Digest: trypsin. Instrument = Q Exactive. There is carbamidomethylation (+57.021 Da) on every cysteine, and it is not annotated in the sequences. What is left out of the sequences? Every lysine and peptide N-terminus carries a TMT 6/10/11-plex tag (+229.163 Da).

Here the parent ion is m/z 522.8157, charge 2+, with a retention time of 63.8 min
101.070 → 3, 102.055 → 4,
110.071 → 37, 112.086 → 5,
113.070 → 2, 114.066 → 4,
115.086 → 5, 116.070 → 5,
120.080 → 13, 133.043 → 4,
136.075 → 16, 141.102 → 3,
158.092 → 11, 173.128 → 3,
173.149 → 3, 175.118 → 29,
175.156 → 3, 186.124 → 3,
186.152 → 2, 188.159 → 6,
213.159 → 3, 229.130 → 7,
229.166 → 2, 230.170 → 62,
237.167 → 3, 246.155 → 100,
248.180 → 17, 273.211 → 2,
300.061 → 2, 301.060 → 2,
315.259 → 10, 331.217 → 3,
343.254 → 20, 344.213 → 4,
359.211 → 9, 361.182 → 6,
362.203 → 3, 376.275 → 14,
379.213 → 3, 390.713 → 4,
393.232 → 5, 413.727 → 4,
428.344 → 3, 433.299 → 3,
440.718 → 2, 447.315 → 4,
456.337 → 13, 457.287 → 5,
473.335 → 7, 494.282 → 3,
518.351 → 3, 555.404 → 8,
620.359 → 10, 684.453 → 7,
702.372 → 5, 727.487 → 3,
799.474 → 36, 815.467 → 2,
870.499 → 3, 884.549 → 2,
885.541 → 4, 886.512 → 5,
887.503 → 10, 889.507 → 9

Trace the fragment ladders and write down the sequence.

At charge 2+, a precursor m/z of 522.8157 gives a neutral mass of 1043.617 Da.

y series (read from the C-terminus; start 19.018, water plus a proton):
y1 175.118: +156.100 = R
y2 246.155: +71.037 = A
y3 361.182: +115.027 = D
y(n) 702.372: +341.190 = residues not identified by this step
From the last y ion to the whole peptide (MH+): 342.25 = L/I with the terminal +229.16

We read the b series from the N-terminus, starting from a proton (1.007):
b1 343.254: +342.247 = L/I with the terminal +229.16
b2 456.337: +113.083 = L/I
b3 555.404: +99.067 = V
b4 684.453: +129.049 = E
b5 799.474: +115.021 = D
(MH+ - H2O) less the final b ion: 227.14 = possibly A + R, or L/I + N, or Q + V (order not shown)

Match: LLVEDAR, calculated mass 1043.618 Da. Caveat: nothing in these steps tells L from I.

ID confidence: confident
Ions assigned: 175.118 y1; 246.155 y2; 361.182 y3; 702.372 y6; 343.254 b1; 456.337 b2; 555.404 b3; 684.453 b4; 799.474 b5; 158.092 y1-NH3; 229.130 y2-NH3; 315.259 a1; 428.344 a2; 213.159 int LV; 102.055 imm. E; 112.086 imm. R-NH3; 230.170 whole tag